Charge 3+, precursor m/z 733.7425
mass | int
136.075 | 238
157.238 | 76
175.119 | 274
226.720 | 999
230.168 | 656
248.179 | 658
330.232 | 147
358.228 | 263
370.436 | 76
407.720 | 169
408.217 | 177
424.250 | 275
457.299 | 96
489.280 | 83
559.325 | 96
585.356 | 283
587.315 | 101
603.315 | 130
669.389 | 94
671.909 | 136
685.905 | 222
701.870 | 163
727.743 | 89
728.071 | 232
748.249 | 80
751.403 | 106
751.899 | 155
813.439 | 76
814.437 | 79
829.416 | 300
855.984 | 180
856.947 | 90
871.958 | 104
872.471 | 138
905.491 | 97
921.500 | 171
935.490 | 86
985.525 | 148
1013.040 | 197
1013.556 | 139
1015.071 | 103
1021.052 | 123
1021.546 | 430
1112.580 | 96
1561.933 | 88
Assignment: [+229.1629]-QVQIGSGNK[+229.1629]PENVTNR (99%)
Calculated mass: 2198.2173 Da; Mass error: -5.3 ppm; Matched intensity: 47%; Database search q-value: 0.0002; Residues the ladder does not order: G5-N8, P10-E11, T14-N15
Assignments: 230.168: tag ion, 829.416: y7, 585.356: b3, 175.119: y1, 358.228: b1, 728.071: precursor-NH3^3, 685.905: b9^2, 1013.040: b15^2, 855.984: b12^2, 921.500: y15^2, 751.899: y12^2 M+1, 330.232: a1, 1013.556: b8, 872.471: y14^2 M+1, 603.315: y5, 751.403: y12^2, 871.958: y14^2, 905.491: b13^2, 457.299: b2, 727.743: precursor-H2O^3, 489.280: y4

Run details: The sample analysed here came from Arabidopsis thaliana. Whole 9-day-old seedlings treated 12 h with 5 µg/mL tunicamycin or untreated; urea lysis, TCA precipitation, trypsin digestion, TMT labelling, high-pH reverse-phase fractionation, nanoLC-MS/MS on Q Exactive Plus. Conditions of this sample: material: whole seedlings. Enzyme used for proteolysis: trypsin. Fragmentation was done with HCD.